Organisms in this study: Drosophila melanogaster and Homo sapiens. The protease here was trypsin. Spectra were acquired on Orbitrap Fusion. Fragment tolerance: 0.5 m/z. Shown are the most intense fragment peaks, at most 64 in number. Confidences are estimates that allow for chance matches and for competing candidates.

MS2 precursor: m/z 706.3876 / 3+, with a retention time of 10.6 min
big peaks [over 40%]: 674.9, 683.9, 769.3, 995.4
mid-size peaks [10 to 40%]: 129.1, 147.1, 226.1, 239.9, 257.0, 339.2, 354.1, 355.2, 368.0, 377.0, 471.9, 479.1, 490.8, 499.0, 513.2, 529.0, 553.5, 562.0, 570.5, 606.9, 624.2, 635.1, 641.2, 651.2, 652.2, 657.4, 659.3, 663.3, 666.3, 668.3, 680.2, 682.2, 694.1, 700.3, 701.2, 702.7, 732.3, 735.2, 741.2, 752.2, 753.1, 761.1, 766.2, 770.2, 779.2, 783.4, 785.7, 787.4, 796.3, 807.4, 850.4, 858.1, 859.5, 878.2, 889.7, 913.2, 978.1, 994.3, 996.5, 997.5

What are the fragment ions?
y1-H2O or b2 2+ (129.1) | y1 (147.1) | b2 or b4 2+ (257.0) | b4 (513.2) | y5 (529.0) | b5-NH3 (624.2) | b5 (641.2) | y6 (657.4) | y12 2+ (674.9) | b6 (769.3) | y9 or y17 2+ (995.4)

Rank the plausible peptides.
KQQQQQPQQPIQKPDVAK
Confidence in the match: 99%
Alternative assignments: none close

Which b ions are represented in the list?
b4, b5 and b6.

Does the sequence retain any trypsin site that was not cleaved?
1, C-terminal to K1.